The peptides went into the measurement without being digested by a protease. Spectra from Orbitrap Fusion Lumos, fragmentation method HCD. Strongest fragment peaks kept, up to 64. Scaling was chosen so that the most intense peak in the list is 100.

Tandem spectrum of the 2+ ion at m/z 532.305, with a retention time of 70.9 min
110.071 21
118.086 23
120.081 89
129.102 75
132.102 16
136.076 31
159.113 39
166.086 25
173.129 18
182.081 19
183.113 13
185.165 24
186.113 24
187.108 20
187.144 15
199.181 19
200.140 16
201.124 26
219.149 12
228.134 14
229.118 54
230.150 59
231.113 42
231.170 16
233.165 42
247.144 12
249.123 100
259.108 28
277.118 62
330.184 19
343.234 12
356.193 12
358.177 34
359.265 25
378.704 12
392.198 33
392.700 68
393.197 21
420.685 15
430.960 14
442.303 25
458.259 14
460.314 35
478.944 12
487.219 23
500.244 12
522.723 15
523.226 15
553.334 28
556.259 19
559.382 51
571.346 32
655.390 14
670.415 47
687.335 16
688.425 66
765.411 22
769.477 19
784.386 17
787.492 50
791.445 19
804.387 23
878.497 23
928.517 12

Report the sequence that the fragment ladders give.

Precursor: m/z 532.305; charge: 2+; neutral mass: 1062.595 Da.

Stepping through the y ions from the C-terminus, beginning from water plus a proton (19.018):
y1 118.086: +99.068 = V
y2 231.170: +113.084 = L/I
y3 359.265: +128.095 = K
y4 460.314: +101.049 = T
y5 559.382: +99.068 = V
y6 688.425: +129.043 = E
y7 787.492: +99.067 = V
Subtract the last y ion from the whole peptide (MH+): 276.11 = a gap that could be E + F

These steps get as far as [276.11 Da]VEVTKLV, leaving the gaps open. Leu and Ile weigh the same, so both are written L.

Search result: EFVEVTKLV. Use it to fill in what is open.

Gap 276.11 -> EF (276.111)
The whole peptide comes to 1062.596 Da, against 1062.595 measured.

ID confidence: almost certain, 99%
Labelled peaks: {"118.086": "y(1)+", "120.081": "imm. F", "231.170": "y(2)+", "249.123": "a(2)+", "259.108": "b(2)-H2O+", "277.118": "b(2)+", "343.234": "TKL internal", "358.177": "b(3)-H2O+", "359.265": "y(3)+", "442.303": "y(4)-H2O+", "458.259": "EVTK internal", "460.314": "y(4)+", "487.219": "b(4)-H2O+", "559.382": "y(5)+", "670.415": "y(6)-H2O+", "687.335": "b(6)-H2O+", "688.425": "y(6)+", "769.477": "y(7)-H2O+", "787.492": "y(7)+", "928.517": "b(8)-H2O+"}